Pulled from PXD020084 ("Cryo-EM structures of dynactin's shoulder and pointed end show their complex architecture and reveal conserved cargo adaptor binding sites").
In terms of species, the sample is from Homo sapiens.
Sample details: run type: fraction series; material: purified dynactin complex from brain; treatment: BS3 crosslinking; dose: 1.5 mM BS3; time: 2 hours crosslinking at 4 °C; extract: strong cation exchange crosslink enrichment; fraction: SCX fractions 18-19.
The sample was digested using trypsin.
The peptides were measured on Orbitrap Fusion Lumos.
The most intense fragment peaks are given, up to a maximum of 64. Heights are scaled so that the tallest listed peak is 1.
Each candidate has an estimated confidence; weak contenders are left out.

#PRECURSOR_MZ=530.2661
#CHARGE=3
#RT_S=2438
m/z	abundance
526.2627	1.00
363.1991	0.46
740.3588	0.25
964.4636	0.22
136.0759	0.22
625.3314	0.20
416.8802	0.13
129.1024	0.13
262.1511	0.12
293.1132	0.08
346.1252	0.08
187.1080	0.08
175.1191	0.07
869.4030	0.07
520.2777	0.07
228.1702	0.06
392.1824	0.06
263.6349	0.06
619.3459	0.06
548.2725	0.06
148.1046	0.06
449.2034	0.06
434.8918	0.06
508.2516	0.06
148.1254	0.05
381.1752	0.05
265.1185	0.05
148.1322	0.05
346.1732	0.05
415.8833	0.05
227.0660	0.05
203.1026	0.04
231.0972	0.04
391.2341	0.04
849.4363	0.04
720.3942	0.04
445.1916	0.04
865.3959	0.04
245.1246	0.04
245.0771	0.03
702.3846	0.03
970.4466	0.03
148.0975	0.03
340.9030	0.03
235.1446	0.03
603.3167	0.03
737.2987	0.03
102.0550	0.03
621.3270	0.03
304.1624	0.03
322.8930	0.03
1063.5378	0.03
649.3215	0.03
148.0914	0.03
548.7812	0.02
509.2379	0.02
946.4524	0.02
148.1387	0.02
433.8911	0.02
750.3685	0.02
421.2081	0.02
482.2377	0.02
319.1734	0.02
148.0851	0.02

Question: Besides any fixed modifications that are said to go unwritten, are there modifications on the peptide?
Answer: None to report.

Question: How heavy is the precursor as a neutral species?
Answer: Subtract 1.00728 from the m/z and multiply the result by 3: 1587.776 Da.

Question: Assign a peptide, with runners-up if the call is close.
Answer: VKYEVTEDVYTSR
Probability correct: 0.95

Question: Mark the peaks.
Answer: 526.2627: y4+, 363.1991: y3+, 740.3588: y6+, 964.4636: b8+, 136.0759: Imm-Y, 625.3314: y5+, 262.1511: y2+, 293.1132: int YE, 346.1252: int TED, 175.1191: y1+, 869.4030: y7+, 520.2777: b4+, 228.1702: b2+, 392.1824: int YEV, 263.6349: y4++, 619.3459: b5+, 508.2516: y4-H2O+, 265.1185: int YT, 346.1732: y3-NH3+, 227.0660: int ED-H2O, 203.1026: int TE-CO, 231.0972: int TE, 391.2341: b3+, 849.4363: b7+, 720.3942: b6+, 445.1916: int VTED, 245.1246: y2-NH3+, 245.0771: int ED, 702.3846: b6-H2O+, 970.4466: y8+, 102.0550: Imm-E, 304.1624: y5-H2O++, 1063.5378: b9+, 509.2379: y4-NH3+, 946.4524: b8-H2O+, 421.2081: int KYE

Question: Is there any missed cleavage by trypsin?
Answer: Yes; the enzyme missed 1, after K2.

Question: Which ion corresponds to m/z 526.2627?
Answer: That's y4+ at m/z 526.2627, in other words the last 4 residues (YTSR), charge 1+.

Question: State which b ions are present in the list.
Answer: b2, b3, b4, b5, b6, b7, b8 and b9.

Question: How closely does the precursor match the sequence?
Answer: Against the calculated m/z of 530.2666, the error is -1.0 ppm.